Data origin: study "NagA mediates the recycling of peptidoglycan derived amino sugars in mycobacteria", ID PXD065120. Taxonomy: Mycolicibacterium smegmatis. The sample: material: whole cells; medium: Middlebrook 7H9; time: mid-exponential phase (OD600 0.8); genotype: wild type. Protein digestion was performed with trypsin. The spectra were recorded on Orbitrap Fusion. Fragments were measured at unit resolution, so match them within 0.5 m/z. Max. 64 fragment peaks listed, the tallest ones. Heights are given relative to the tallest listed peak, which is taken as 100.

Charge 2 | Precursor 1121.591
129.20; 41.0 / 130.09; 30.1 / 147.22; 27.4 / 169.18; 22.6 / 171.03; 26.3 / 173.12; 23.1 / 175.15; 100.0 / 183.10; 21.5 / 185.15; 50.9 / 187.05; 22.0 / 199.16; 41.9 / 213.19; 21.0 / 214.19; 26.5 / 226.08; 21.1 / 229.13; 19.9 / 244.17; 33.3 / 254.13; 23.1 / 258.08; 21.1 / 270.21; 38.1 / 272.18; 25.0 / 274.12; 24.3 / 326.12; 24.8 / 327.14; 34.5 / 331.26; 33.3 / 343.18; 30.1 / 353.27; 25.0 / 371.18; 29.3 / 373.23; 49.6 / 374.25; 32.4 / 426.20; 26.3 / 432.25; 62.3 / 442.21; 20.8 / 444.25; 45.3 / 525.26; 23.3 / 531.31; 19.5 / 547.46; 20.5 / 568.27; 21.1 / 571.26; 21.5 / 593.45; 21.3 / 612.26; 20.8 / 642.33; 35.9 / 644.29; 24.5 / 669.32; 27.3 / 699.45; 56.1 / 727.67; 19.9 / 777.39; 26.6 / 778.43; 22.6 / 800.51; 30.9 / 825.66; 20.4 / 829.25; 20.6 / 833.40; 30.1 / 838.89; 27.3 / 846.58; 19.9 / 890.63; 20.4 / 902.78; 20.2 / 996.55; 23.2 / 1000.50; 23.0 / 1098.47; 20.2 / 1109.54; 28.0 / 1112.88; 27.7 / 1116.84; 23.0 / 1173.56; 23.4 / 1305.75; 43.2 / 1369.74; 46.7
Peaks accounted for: 175.15 is y(1) +R; 444.25 is y(4) +PAT; 642.33 is y(6) +PT; 699.45 is y(7) +G; 800.51 is y(8) +T; 1173.56 is y(11) +IM[+15.9949]L; 1369.74 is y(13) +PV; 199.16 is b(2) +VV; 270.21 is b(3) +A; 371.18 is b(4) +T; 442.21 is b(5) +A; 258.08 is y(2)-H2O; 426.20 is y(4)-H2O; 353.27 is b(4)-H2O; 525.26 is b(6)-H2O; 612.26 is b(7)-H2O; 669.32 is b(8)-H2O; 171.03 is a(2); 1112.88 is prec-H2O++
Proposed sequence: VVATATSGADPVIM[+15.9949]LTGPTPATR
Certainty: 99%
Modified residues: oxidation on M14; Elemental formula: C96H164N26O33S; Calculated monoisotopic mass: 2241.1675 Da; Bond coverage: 11 of 22; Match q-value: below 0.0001; Protein match: Acetyl-CoA acetyltransferase (MSMEG_5721, A0R466); Location: 286-308; Protein's organism: Mycolicibacterium smegmatis; Neutral mass: 2241.167 Da; Residues the ladder does not order: T6-D10, P11-V12, I13-L15, P18-T19, P20-T22